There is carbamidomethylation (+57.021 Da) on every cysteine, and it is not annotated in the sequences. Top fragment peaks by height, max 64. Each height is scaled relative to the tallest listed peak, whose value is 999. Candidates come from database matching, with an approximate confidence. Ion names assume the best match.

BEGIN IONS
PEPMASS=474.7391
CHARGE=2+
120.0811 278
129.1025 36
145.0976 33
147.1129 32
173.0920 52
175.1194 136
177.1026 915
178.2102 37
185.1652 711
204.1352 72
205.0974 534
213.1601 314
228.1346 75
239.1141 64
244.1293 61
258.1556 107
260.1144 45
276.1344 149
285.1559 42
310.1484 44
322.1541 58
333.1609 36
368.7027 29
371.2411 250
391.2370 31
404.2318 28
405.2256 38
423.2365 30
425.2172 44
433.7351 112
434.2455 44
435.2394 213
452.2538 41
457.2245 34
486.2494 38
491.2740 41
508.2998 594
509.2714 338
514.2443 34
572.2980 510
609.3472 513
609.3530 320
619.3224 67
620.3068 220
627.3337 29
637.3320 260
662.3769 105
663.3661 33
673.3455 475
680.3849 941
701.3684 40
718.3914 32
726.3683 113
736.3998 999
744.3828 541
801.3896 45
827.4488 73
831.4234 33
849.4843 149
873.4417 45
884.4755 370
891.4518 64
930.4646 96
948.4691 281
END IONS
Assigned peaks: 175.1194 y1, 322.1541 y2, 435.2394 y3, 572.2980 y4, 673.3455 y5, 744.3828 y6, 891.4518 y7, 205.0974 b2, 276.1344 b3, 514.2443 b5, 258.1556 y2-CH4SO, 371.2411 y3-CH4SO, 508.2998 y4-CH4SO, 609.3472 y5-CH4SO, 680.3849 y6-CH4SO, 726.3683 y6-H2O, 827.4488 y7-CH4SO, 873.4417 y7-H2O, 177.1026 a2, 486.2494 a5, 948.4691 parent, 423.2365 internal-ATHL, 120.0811 immonium F
Candidates:
1. GFATHLM(+15.99)R (0.99)
Chemical formula: C41H65N13O11S; Monoisotopic mass: 947.4647 Da

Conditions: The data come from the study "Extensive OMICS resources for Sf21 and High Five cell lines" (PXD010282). Species in the dataset: Spodoptera frugiperda and Trichoplusia ni. The digesting enzyme was trypsin. Fragments with a clear isotope pattern were recalculated as singly charged ions.